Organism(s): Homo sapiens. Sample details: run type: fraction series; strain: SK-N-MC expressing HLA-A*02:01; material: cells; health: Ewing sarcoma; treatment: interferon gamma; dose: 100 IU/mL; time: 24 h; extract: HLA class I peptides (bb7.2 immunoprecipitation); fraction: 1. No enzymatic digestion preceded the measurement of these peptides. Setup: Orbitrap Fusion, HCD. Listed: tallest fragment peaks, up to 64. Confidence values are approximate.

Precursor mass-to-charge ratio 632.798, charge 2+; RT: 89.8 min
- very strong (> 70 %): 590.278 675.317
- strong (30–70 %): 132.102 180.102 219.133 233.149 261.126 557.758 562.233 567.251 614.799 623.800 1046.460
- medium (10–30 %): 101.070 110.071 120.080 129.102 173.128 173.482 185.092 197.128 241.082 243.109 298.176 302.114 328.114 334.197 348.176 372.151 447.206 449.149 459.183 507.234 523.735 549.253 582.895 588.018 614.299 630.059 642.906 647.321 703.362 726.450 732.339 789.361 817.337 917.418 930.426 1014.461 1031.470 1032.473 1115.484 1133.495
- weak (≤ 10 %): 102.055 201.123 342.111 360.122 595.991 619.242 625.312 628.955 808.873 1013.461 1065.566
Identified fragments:
  101.070 immonium Q
  102.055 immonium E
  132.102 y1
  197.128 b2-CH4SO
  201.123 y2-H2O
  219.133 y2
  243.109 internal GGQ
  261.126 b2
  302.114 internal WD
  348.176 y3
  372.151 internal GGQE
  447.206 b3
  449.149 internal M[+15.9949]WD
  562.233 b4
  590.278 y6
  647.321 a5
  675.317 b5
  703.362 y7
  732.339 b6
  789.361 b7
  917.418 b8
  1046.460 b9
  1115.484 b10-H2O
  1133.495 b10
Putative IDs:
1. LM[+15.9949]WDIGGQESL (prob. 0.99)
Molecular formula: C55H85N13O19S; Theoretical neutral mass: 1263.5805 Da; Backbone bonds with an ion: 9 of 10; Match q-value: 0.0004; Residues the ladder does not order: L1-M2